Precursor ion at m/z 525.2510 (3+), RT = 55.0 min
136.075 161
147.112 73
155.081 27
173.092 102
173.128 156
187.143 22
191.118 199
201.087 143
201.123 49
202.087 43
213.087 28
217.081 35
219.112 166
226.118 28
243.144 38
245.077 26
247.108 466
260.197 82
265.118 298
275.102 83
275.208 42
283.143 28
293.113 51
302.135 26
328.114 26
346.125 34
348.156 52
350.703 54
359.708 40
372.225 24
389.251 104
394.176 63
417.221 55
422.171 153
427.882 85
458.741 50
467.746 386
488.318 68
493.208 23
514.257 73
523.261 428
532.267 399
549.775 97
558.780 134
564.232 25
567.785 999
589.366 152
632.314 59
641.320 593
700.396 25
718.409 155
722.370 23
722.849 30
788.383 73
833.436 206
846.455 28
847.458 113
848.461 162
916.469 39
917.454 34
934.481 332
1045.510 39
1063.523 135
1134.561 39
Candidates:
1. EYFAETDETVNKK (confidence 99%)
Modified residues: none
Calculated monoisotopic mass: 1572.7308 Da
Error: +0.3 ppm
Matched intensity: 83%
Backbone bonds with an ion: 12 of 12
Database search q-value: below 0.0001
Neutral mass: 1572.731 Da
Residues the ladder does not order: none
Fragment annotation:
* 147.112 = y1
* 275.208 = y2
* 389.251 = y3
* 488.318 = y4
* 589.366 = y5
* 718.409 = y6
* 359.708 = y6^2+
* 833.436 = y7
* 417.221 = y7^2+
* 934.481 = y8
* 467.746 = y8^2+
* 1063.523 = y9
* 532.267 = y9^2+
* 1134.561 = y10
* 567.785 = y10^2+
* 641.320 = y11^2+
* 427.882 = y11^3+
* 722.849 = y12^2+
* 293.113 = b2
* 372.225 = y3-NH3
* 700.396 = y6-H2O
* 350.703 = y6-H2O^2+
* 916.469 = y8-H2O
* 917.454 = y8-NH3
* 458.741 = y8-H2O^2+
* 1045.510 = y9-H2O
* 523.261 = y9-H2O^2+
* 558.780 = y10-H2O^2+
* 632.314 = y11-H2O^2+
* 275.102 = b2-H2O
* 422.171 = b3-H2O
* 493.208 = b4-H2O
* 265.118 = a2
* 173.092 = int(AE-CO)
* 173.128 = int(TV-CO)
* 191.118 = int(FA-CO)
* 201.087 = int(AE)
* 201.123 = int(TV)
* 217.081 = int(TD)
* 219.112 = int(FA)
* 243.144 = int(NK)
* 245.077 = int(DE)
* 302.135 = int(AET)
* 328.114 = int(ETD-H2O)
* 346.125 = int(ETD)
* 348.156 = int(FAE)
* 136.075 = imm Y

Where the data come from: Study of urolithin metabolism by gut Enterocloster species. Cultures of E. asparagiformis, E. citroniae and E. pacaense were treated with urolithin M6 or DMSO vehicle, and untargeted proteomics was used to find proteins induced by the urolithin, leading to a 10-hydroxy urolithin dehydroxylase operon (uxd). Experimental condition: material: cell lysate; treatment: vehicle (DMSO); time: 4 h. Protease: trypsin. Instrument used: Orbitrap Fusion.